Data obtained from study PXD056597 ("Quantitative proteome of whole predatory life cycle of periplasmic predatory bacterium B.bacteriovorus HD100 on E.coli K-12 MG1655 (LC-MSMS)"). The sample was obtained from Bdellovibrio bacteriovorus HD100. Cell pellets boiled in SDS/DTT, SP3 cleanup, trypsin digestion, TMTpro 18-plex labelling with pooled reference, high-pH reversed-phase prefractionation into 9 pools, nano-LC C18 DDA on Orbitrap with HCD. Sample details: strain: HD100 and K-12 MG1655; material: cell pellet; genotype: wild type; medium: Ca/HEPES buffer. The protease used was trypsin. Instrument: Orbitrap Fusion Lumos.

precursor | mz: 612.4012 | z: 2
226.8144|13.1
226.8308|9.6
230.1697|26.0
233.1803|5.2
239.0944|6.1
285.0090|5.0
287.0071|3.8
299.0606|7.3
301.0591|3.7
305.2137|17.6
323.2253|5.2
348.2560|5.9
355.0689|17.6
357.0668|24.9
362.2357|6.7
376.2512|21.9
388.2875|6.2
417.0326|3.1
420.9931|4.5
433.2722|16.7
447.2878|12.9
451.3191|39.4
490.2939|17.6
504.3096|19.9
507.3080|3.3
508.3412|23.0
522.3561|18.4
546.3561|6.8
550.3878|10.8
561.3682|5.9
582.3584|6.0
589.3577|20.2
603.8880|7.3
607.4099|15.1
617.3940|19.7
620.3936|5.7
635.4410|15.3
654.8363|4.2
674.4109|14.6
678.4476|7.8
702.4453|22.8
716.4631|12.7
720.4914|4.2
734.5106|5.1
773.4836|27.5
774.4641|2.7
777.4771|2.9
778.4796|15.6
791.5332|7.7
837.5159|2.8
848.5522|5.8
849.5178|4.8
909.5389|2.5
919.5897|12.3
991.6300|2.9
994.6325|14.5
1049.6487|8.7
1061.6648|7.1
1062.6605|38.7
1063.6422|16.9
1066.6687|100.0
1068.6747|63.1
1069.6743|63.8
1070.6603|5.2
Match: [TMTpro]-GLAAGVK[TMTpro]
Confidence: 0.60
Alternatives: [TMTpro]-GALAGVK[TMTpro] [0.35]
The order of two neighbouring residues is in doubt.
Precursor neutral mass: 1222.788 Da
Assignments (best match):
305.2137  intact tag
362.2357  b1
451.3191  y1
546.3561  b3
550.3878  y2
603.8880  p-NH3^2
607.4099  y3
617.3940  b4
674.4109  b5
678.4476  y4
773.4836  b6